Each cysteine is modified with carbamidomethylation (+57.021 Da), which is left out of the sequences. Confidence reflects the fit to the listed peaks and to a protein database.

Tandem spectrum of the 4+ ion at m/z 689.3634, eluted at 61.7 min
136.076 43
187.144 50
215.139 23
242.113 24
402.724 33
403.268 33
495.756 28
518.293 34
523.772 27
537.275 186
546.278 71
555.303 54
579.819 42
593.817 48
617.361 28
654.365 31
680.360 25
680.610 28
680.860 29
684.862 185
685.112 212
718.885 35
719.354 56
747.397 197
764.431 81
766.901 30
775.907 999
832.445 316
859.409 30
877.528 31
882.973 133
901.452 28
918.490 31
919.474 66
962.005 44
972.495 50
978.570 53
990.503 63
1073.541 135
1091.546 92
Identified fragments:
* 136.076 = Y immonium
* 187.144 = TL-CO internal
* 215.139 = TL internal
* 403.268 = y_3
* 495.756 = b_9²⁺
* 518.293 = y_4
* 537.275 = b_10-H2O²⁺
* 546.278 = b_10²⁺
* 555.303 = y_15³⁺
* 593.817 = b_11-H2O²⁺
* 617.361 = y_5
* 654.365 = y_11²⁺
* 684.862 = p-H2O⁴⁺
* 685.112 = p-NH3⁴⁺
* 718.885 = y_12²⁺
* 719.354 = b_6
* 747.397 = y_13²⁺
* 764.431 = y_6
* 766.901 = y_14-H2O²⁺
* 775.907 = y_14²⁺
* 832.445 = b_7
* 877.528 = y_7
* 882.973 = y_16²⁺
* 901.452 = b_8-H2O
* 918.490 = y_17²⁺
* 919.474 = b_8
* 962.005 = y_18²⁺
* 972.495 = b_9-H2O
* 978.570 = y_8
* 990.503 = b_9
* 1073.541 = b_10-H2O
* 1091.546 = b_10
Top hit: YGTHFLLSATLGGEESLTIFVDKQK
Estimated confidence: near certain
Modified residues: none; Formula: C126H196N30O39; Error: -1.1 ppm; Share of listed intensity explained: 94%; Source protein: BMP/retinoic acid-inducible neural-specific protein 2 (BRINP2, Q9C0B6); Protein positions: 142-166; Organism: Homo sapiens; Observed mass: 2753.424 Da

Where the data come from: The sample material stems from Homo sapiens. Protease for the digest: trypsin. Method used for fragmentation: HCD.